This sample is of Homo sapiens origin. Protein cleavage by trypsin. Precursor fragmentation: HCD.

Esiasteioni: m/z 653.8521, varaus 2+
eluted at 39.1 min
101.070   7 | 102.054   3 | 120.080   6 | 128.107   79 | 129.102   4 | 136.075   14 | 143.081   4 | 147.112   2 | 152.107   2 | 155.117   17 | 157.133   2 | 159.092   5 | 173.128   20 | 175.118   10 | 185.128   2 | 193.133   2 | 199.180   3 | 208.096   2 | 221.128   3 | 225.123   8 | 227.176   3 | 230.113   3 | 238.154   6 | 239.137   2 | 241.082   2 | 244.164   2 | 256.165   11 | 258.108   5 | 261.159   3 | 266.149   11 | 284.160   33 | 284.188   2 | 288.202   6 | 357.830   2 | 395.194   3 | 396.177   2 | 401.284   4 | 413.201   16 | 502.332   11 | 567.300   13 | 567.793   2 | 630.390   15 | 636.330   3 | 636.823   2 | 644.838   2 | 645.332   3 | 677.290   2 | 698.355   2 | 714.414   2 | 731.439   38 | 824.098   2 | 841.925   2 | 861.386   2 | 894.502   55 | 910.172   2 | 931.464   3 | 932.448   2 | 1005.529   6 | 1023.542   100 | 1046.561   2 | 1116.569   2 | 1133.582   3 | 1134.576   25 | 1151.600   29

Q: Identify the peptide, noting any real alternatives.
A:
#1 [+42.0106]-LQEYTQTILR (secure)

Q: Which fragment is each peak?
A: y1 175.12; y2 288.20; y3 401.28; y4 502.33; y5 630.39; y6 731.44; y7 894.50; y8 1023.54; y9 1151.60; b2 284.16; b3 413.20; y6-NH3 714.41; y8-H2O 1005.53; y9-H2O 1133.58; y9-NH3 1134.58; y9-H2O++ 567.30; y9-NH3++ 567.79; b2-H2O 266.15; b3-H2O 395.19; b3-NH3 396.18; a1 128.11; a2 256.17; precursor-NH3++ 645.33; internal IL-CO 199.18; internal IL 227.18; internal TQ 230.11; internal QE 258.11; imm. Q 101.07; imm. E 102.05; imm. Y 136.08